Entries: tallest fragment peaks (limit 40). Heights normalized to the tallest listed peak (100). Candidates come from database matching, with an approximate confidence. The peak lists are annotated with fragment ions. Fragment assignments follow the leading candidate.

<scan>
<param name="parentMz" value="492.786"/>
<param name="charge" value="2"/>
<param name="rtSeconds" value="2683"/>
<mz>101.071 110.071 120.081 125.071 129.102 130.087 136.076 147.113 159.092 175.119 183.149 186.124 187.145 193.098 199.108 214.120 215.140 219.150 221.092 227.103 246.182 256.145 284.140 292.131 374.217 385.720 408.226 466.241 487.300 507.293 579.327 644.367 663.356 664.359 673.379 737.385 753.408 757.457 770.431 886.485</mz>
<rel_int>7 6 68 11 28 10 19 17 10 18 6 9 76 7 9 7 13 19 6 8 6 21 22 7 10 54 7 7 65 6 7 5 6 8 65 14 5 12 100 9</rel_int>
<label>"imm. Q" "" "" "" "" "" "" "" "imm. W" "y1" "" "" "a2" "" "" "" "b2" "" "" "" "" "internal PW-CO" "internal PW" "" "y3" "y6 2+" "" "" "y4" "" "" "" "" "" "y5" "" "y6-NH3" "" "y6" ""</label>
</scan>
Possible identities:
* TLPWLQAR (confidence 0.99)
Molecular formula: C46H73N13O11
Monoisotopic mass: 983.5553 Da
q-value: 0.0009
Observed mass: 983.557 Da
Residues the ladder does not order: T1-L2, Q6-A7

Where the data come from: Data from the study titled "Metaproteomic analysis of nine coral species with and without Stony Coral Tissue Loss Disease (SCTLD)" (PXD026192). Sample details: organism: Pseudodiploria strigosa; material: coral nubbin (tissue with skeleton). Protease for the digest: trypsin. The mass spectrometer was Orbitrap Fusion Lumos.